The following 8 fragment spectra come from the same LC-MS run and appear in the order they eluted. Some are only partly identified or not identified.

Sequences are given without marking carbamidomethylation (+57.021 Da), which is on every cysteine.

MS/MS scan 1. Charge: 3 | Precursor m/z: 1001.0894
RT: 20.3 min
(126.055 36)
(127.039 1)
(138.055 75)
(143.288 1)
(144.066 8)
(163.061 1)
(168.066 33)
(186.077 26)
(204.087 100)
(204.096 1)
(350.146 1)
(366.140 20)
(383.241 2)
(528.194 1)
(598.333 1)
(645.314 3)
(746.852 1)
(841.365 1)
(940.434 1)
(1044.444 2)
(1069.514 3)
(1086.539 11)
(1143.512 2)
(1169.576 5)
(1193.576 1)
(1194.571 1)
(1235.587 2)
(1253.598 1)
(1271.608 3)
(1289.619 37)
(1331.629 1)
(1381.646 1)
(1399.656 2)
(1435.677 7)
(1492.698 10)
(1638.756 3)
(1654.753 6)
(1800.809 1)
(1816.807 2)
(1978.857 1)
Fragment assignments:
138.055,HexNAc fragment oxonium
144.066,HexNAc fragment oxonium
168.066,HexNAc-2H2O oxonium
186.077,HexNAc-H2O oxonium
204.087,HexNAc oxonium
366.140,HexHexNAc oxonium
383.241,y3
528.194,Hex2HexNAc oxonium
598.333,y6
645.314,Y1^2
746.852,Y2^2
841.365,b8
940.434,b9
1086.539,Y0
1289.619,Y1
1435.677,Y1+Fuc
1492.698,Y2
1638.756,Y2+Fuc
1654.753,Y3
1816.807,Y4
1978.857,Y5
Suggested sequence: TLNCSGAHVK with an N-glycan of about 1915 Da, composition not settled - 90%
Precursor neutral mass: 3000.246 Da

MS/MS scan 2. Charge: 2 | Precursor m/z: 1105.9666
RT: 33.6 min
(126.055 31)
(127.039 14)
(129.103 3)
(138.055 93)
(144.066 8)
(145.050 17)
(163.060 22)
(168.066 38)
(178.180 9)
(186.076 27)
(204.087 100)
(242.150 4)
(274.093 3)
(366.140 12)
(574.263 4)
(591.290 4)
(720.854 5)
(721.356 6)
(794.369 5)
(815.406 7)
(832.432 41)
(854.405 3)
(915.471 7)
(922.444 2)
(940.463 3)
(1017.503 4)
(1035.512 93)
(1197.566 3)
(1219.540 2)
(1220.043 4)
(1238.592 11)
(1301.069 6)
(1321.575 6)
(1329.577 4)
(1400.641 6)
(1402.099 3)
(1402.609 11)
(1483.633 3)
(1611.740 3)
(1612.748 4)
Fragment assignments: none
Suggested sequence: no reliable match
Precursor neutral mass: 2209.919 Da

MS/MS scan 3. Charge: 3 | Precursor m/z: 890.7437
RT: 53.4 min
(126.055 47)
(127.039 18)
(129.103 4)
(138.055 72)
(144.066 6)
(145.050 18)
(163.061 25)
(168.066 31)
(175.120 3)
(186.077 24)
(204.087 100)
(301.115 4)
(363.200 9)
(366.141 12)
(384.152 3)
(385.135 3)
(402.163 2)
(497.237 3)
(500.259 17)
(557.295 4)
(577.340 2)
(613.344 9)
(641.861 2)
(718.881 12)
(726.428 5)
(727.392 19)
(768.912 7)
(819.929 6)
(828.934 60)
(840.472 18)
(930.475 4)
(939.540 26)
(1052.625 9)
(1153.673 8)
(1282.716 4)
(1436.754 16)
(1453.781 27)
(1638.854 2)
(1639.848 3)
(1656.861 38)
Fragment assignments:
138.055,HexNAc fragment oxonium
144.066,HexNAc fragment oxonium
168.066,HexNAc-2H2O oxonium
175.120,y1
186.077,HexNAc-H2O oxonium
204.087,HexNAc oxonium
301.115,b3
363.200,y3
366.141,HexHexNAc oxonium
384.152,b4-18
385.135,b4-17
402.163,b4
497.237,b5-18
500.259,y4
577.340,y10^2
613.344,y5
641.861,y11^2
726.428,y6
727.392,Y0^2
828.934,Y1^2
840.472,y7
930.475,Y2^2
939.540,y8
1052.625,y9
1153.673,y10
1282.716,y11
1453.781,Y0
1656.861,Y1
Suggested sequence: GN[+1216.4229]ETIVNLIHSTR - 90%
Matched intensity: 76%
Precursor neutral mass: 2669.209 Da
Order not shown by the fragments: G1-N2, S11-T12

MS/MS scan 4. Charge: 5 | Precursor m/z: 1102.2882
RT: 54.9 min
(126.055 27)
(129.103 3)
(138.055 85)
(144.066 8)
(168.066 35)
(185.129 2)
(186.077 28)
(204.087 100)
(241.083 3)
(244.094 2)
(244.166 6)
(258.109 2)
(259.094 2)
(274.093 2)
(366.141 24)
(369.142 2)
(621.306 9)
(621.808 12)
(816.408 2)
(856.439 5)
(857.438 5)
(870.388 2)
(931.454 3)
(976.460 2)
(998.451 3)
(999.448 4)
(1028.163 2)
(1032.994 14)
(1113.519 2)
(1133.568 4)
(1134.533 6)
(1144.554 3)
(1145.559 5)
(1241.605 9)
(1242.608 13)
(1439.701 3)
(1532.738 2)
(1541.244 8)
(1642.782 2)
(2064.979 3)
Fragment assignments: none
Suggested sequence: no reliable match
Precursor neutral mass: 5506.405 Da

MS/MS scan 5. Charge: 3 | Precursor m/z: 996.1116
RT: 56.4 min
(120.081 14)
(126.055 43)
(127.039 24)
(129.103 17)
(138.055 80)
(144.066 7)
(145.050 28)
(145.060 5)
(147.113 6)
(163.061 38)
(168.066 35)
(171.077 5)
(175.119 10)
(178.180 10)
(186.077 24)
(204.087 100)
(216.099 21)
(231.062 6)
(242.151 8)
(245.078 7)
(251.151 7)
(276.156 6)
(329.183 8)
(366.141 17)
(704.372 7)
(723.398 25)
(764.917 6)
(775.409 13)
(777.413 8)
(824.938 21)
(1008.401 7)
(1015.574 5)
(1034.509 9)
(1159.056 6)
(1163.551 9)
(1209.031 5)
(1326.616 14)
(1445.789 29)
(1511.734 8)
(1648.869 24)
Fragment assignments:
129.103,y1-18
138.055,HexNAc fragment oxonium
144.066,HexNAc fragment oxonium
147.113,y1
168.066,HexNAc-2H2O oxonium
186.077,HexNAc-H2O oxonium
204.087,HexNAc oxonium
276.156,y2
366.141,HexHexNAc oxonium
723.398,Y0^2
824.938,Y1^2
1015.574,y9
1445.789,Y0
1648.869,Y1
Suggested sequence: N[+1540.5285]STKEEILAALEK - 90%
Matched intensity: 55%
Precursor neutral mass: 2985.313 Da
Order not shown by the fragments: N1-K4, E5-L11

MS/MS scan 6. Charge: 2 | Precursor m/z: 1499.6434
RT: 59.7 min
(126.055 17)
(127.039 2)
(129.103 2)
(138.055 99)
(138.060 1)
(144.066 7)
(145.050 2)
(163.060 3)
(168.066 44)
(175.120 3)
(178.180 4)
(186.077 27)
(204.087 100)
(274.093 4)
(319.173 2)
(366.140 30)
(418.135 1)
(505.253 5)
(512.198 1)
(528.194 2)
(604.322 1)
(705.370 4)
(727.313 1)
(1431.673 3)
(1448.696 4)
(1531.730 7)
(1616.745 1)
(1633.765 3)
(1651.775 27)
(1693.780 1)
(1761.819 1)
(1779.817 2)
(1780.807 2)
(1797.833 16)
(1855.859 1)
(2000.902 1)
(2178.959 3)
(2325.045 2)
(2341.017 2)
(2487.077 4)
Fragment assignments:
138.055,HexNAc fragment oxonium
144.066,HexNAc fragment oxonium
168.066,HexNAc-2H2O oxonium
175.120,y1
186.077,HexNAc-H2O oxonium
204.087,HexNAc oxonium
319.173,y3
366.140,HexHexNAc oxonium
505.253,y4
512.198,HexHexNAcFuc oxonium
528.194,Hex2HexNAc oxonium
604.322,y5
705.370,y6
727.313,b6-17
1448.696,Y0
1651.775,Y1
1797.833,Y1+Fuc
2000.902,Y2+Fuc
2178.959,Y4
2341.017,Y5
Suggested sequence: ETWNNVTVWGSR carrying about 1550 Da of N-glycan of unsettled composition - 90%
Precursor neutral mass: 2997.272 Da

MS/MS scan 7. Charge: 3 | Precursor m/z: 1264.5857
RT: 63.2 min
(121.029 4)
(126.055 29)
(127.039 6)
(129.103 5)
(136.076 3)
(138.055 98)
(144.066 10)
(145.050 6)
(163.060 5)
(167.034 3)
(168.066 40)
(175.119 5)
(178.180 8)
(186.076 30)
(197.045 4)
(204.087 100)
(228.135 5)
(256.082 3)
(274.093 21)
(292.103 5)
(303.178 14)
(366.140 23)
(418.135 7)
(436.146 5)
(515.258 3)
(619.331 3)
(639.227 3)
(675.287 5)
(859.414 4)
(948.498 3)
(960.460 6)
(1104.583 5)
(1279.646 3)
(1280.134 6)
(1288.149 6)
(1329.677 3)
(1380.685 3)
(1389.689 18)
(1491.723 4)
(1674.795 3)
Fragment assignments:
138.055,HexNAc fragment oxonium
144.066,HexNAc fragment oxonium
168.066,HexNAc-2H2O oxonium
175.119,y1
186.076,HexNAc-H2O oxonium
204.087,HexNAc oxonium
228.135,b2
303.178,y3
366.140,HexHexNAc oxonium
515.258,y5
675.287,y6
859.414,y8
948.498,b8
960.460,y9
1104.583,b10
1288.149,Y0^2
1389.689,Y1^2
Suggested sequence: VQLENQVHGVHFNITAICPDGAR, glycosylated (about 1216 Da of glycan, composition uncertain) - 90%
Precursor neutral mass: 3790.735 Da

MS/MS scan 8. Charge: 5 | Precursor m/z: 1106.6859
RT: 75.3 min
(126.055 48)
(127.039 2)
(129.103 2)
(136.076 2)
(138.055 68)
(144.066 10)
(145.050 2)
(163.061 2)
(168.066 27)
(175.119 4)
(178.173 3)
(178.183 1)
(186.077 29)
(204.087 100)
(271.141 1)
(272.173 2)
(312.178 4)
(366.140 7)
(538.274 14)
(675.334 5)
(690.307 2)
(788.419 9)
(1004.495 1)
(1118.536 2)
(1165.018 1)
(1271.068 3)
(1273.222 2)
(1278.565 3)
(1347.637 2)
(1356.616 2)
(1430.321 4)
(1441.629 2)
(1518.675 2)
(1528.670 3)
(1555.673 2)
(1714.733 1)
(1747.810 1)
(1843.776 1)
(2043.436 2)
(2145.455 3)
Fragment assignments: none
Suggested sequence: unidentified
Precursor neutral mass: 5528.393 Da

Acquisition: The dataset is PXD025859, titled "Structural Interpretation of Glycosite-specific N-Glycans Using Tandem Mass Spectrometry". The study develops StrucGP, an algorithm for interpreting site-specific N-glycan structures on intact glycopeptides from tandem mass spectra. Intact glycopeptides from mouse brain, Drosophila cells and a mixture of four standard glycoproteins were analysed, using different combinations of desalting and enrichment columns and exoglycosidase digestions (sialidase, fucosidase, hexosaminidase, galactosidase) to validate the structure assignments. Sample details: organism: Mus musculus; material: brain; treatment: untreated; extract: MAX glycopeptide enrichment. Cleavage enzyme: trypsin. Peptides were fragmented with HCD and the spectra were recorded on Orbitrap Fusion Lumos.